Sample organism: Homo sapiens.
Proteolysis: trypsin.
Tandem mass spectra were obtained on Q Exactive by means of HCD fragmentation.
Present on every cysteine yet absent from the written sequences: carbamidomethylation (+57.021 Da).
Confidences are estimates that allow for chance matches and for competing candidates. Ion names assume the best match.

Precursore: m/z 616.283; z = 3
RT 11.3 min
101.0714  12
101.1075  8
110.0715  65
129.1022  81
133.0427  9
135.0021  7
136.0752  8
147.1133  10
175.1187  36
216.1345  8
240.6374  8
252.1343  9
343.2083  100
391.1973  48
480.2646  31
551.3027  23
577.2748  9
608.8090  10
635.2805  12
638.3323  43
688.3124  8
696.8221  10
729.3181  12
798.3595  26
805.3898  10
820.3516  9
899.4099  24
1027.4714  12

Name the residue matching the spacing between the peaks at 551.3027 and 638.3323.
Observed 87.0296, residue mass 87.0320, matched to serine (S).

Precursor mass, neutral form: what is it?
A neutral mass of 1845.827 Da follows from (m/z − 1.00728) × 3.

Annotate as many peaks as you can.
343.2083: y3; 110.0715: immonium H; 391.1973: b3; 638.3323: y6; 175.1187: y1; 480.2646: y4; 798.3595: y7; 899.4099: y8; 551.3027: y5; 635.2805: b5; 1027.4714: y9; 101.0714: immonium Q; 133.0427: immonium C(cam); 820.3516: b7; 101.1075: a1; 240.6374: y4++

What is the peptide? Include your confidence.
KFDPM[Oxidation]GQQTCSAHPAR (confidence 99%)